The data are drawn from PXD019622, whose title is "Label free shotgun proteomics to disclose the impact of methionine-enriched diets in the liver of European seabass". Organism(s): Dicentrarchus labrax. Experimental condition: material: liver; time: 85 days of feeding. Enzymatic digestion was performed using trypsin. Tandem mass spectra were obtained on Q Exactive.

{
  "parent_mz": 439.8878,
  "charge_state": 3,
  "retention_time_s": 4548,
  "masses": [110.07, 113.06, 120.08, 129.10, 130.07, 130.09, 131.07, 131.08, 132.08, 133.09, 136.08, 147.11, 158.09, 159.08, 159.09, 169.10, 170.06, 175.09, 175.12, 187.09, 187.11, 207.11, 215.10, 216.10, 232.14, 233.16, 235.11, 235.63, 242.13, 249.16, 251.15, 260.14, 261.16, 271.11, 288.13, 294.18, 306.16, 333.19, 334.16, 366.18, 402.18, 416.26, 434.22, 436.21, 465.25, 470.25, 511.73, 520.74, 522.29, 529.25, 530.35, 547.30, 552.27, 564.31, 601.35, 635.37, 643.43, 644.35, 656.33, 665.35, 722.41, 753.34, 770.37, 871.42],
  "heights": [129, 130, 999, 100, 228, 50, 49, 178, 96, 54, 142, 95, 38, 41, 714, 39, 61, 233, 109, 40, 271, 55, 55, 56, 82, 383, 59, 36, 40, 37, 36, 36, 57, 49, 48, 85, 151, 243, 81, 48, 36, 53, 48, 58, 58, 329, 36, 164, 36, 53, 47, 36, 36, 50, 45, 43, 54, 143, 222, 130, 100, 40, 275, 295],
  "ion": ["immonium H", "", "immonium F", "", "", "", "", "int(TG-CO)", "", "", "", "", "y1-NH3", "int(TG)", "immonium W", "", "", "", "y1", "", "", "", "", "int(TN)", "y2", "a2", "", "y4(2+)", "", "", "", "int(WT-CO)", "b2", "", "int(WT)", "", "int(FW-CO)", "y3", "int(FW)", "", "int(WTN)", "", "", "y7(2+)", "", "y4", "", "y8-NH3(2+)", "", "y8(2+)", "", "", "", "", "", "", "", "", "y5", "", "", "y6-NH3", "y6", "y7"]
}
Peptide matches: {"IFWTNWHTGR": 0.99}
Formula: C63H84N18O14
Calculated mass: 1316.6414 Da
Error: +0.1 ppm
Species: Dicentrarchus labrax
Measured neutral mass: 1316.642 Da
Residues the ladder does not order: I1-F2